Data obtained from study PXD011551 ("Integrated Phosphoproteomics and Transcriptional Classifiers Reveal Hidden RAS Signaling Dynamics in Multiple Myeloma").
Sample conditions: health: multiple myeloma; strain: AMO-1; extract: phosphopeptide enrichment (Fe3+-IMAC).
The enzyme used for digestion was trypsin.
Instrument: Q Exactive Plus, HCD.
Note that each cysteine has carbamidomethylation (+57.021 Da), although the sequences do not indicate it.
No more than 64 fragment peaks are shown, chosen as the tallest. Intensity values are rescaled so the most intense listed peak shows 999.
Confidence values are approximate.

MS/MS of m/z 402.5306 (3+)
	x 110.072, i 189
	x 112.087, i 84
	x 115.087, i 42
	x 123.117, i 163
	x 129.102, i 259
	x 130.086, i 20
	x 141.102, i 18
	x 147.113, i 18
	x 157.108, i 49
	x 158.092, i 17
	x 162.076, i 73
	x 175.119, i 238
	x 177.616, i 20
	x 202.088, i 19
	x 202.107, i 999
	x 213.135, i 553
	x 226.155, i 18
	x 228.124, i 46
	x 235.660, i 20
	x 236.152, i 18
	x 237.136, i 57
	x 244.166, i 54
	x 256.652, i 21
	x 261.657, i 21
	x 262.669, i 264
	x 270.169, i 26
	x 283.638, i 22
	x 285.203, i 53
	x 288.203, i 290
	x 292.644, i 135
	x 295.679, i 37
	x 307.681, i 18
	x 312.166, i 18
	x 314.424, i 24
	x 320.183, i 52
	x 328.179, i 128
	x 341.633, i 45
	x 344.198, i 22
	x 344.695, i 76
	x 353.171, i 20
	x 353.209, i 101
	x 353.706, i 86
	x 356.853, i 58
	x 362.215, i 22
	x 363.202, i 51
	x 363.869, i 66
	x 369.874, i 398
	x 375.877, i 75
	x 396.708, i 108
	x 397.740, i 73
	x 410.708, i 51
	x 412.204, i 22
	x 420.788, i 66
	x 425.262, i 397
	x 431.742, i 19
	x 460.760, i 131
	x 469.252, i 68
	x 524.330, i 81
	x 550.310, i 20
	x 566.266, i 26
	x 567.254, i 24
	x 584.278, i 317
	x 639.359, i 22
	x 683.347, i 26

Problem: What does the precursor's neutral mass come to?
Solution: 1204.570 Da [(m/z − 1.00728) × 3].

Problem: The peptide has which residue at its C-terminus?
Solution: Arginine, i.e. R.

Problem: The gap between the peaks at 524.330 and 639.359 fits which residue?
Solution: The gap equals 115.029 and corresponds to aspartate (D), which has a residue mass of 115.027.

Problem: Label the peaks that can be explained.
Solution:
175.119: y1 +R
288.203: y2 +L
425.262: y3 +H
213.135: y3^2
524.330: y4 +V
262.669: y4^2
639.359: y5 +D
320.183: y5^2
285.203: b2 +RK
341.633: b5^2 +S[Phospho]DD
157.108: y1-H2O
158.092: y1-NH3
412.204: y7-H3PO4^2
177.616: b3-H3PO4^2
469.252: b4-H3PO4
584.278: b5-H3PO4
292.644: b5-H3PO4^2
683.347: b6-H3PO4
410.708: b7-H3PO4^2
369.874: p-H3PO4^3
237.136: internal VH
110.072: imm. H
112.087: imm. R-NH3

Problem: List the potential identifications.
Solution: RKS[Phospho]DDVHLR, almost certain

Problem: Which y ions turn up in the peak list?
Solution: y1, y2, y3, y4 and y5.

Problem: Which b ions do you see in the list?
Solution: b2 and b5.